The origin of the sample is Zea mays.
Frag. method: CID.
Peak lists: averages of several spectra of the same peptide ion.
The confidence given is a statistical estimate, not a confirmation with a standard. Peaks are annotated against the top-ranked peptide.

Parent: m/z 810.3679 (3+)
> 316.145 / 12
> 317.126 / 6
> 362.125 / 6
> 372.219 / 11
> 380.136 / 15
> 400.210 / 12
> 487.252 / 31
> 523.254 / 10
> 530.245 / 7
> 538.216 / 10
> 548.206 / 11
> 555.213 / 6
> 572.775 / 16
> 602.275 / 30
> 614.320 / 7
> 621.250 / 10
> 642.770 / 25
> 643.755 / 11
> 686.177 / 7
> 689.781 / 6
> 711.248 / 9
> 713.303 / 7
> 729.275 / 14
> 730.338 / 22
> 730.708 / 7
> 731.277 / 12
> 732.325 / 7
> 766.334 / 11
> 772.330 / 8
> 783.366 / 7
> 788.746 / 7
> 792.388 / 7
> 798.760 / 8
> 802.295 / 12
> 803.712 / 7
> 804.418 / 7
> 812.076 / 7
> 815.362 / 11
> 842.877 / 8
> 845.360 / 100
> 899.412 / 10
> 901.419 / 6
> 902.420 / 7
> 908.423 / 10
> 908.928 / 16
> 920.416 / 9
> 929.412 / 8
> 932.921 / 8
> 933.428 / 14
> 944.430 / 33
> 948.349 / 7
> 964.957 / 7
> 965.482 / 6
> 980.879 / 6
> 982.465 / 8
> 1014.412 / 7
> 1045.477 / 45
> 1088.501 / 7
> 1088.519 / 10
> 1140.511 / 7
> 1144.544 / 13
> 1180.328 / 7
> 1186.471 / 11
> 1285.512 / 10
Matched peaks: 845.360 -> y7; 1045.477 -> y9; 944.430 -> y8; 487.252 -> y4; 602.275 -> y5; 730.338 -> y6; 572.775 -> y10++; 380.136 -> b3; 729.275 -> b5; 1144.544 -> y10; 316.145 -> internal TVD; 1186.471 -> b10; 548.206 -> b4-H2O; 1285.512 -> b11; 523.254 -> y9++; 711.248 -> b5-H2O; 1014.412 -> b8; 713.303 -> y6-NH3; 362.125 -> b3-H2O
Leading candidate: ESYWYN[+0.9840]GIGN[+0.9840]VVTVDQDPNTR
Probability correct: 99%
Molecular formula: C106H153N27O39; Cleavages seen: 11 of 20